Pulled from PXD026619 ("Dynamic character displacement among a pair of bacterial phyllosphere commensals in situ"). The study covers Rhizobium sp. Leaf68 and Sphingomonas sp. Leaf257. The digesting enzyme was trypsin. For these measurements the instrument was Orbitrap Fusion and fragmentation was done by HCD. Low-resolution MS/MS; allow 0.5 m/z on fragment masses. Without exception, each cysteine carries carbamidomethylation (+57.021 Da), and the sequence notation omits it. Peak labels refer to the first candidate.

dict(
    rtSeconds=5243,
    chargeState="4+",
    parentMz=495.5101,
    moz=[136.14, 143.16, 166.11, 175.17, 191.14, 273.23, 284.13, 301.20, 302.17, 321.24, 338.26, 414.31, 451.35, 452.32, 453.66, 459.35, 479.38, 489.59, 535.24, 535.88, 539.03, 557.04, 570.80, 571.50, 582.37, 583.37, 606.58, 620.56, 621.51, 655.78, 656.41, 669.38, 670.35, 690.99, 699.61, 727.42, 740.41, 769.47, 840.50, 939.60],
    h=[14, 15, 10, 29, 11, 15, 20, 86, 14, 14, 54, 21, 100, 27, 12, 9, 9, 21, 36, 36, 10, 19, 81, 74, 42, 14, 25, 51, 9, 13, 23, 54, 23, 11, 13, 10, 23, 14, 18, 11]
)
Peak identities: 136.14 (Y immonium), 175.17 (y1), 273.23 (a2), 301.20 (b2), 321.24 (y2-NH3), 338.26 (y2), 414.31 (b3), 451.35 (y3), 452.32 (y3 iso1), 535.24 (b9²⁺), 570.80 (b10²⁺), 582.37 (y4), 583.37 (y4 iso1), 620.56 (b11²⁺), 655.78 (b12²⁺), 669.38 (y5), 670.35 (y5 iso1), 699.61 (b13²⁺), 740.41 (y6)
Peptide: YHIDGLRVDAVASMLYR
Assignment confidence: 99%
Modified residues: none
Theoretical neutral mass: 1978.0095 Da
Precursor error: +0.9 ppm
Backbone bonds with an ion: 10 of 16
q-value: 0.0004
Order taken from the database: Y1-H2, D4-D9